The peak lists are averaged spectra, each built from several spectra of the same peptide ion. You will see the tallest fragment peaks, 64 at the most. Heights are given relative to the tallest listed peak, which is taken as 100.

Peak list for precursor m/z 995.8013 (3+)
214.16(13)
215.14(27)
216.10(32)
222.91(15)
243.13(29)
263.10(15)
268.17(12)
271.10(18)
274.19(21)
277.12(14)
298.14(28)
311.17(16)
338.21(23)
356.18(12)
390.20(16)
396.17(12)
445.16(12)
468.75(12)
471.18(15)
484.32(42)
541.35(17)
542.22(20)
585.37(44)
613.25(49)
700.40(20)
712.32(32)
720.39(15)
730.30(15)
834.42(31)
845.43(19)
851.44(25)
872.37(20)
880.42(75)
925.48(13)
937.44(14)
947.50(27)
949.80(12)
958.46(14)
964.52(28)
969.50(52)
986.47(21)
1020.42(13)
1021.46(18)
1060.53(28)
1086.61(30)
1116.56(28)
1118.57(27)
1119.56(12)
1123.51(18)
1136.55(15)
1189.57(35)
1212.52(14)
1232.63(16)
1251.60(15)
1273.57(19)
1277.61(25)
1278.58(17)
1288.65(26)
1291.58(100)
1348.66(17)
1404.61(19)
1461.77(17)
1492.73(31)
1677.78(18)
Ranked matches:
1. QILDHIMLGDN[Deamidated]NTDLPAENPAVAAAEDH, 65%
2. QILDHIMLGDNN[Deamidated]TDLPAENPAVAAAEDH, 20%
Positional isomers that this scan does not fully resolve.
Protein: Peptidoglycan D,D-transpeptidase MrdA (mrdA, P0AD65)
Protein positions: 606-633
Identified fragments for the leading candidate: 214.16 is a2, 216.10 is int NT, 268.17 is int PAV, 271.10 is y2, 298.14 is int PAE, 338.21 is b3-NH3, 471.18 is y4, 542.22 is y5, 613.25 is y6, 712.32 is y7, 720.39 is b6, 834.42 is b7-NH3, 851.44 is b7, 880.42 is y9, 947.50 is b8-NH3, 964.52 is b8, 1118.57 is b10-H2O, 1119.56 is b10-NH3, 1123.51 is y11, 1136.55 is b10, 1251.60 is b11, 1273.57 is y13-H2O, 1291.58 is y13, 1348.66 is b12-NH3, 1677.78 is b15-NH3

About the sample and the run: Sample: Escherichia coli. Fragmentation method: HCD.